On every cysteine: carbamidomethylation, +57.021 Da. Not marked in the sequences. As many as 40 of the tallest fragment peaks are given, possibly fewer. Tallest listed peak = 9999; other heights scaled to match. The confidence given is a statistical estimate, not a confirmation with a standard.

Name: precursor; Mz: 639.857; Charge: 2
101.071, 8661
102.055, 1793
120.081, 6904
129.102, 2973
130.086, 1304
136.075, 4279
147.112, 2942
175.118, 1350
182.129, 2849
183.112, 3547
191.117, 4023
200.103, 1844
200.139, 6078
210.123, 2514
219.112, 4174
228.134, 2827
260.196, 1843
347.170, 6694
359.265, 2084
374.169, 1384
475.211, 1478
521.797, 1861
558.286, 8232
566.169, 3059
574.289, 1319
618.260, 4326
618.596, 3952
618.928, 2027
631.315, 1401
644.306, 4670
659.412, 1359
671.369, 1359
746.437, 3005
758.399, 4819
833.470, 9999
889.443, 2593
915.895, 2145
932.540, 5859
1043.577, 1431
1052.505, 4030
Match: FAQVSSSNVVLK - 99%
Monoisotopic mass: 1277.6980 Da
Matched intensity: 47%
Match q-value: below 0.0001
Fragment annotation: y1 +K at 147.112; y2 +L at 260.196; y3 +V at 359.265; y6 +SNV at 659.412; y7 +S at 746.437; y8 +S at 833.470; y9 +V at 932.540; b2 +FA at 219.112; b3 +Q at 347.170; y1-H2O at 129.102; y1-NH3 at 130.086; y10-NH3 at 1043.577; y10-H2O++ at 521.797; a2 at 191.117; imm(Q) at 101.071; imm(F) at 120.081
Likely interfering peptide: QVYMSLPQGEK (2+, m/z 640.32): b2 at 228.134; y5 at 558.286; y6 at 671.369; y7 at 758.399; y8 at 889.443; y9 at 1052.505

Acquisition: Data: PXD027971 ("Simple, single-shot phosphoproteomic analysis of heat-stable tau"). Organisms in this study: Macaca mulatta and Rattus norvegicus. Sample conditions: material: dorsolateral prefrontal cortex; time: 15.5 years of age; age group: young; extract: heat-stable fraction, total lysate (unenriched). The protease used was trypsin. The peptides were measured on Q Exactive.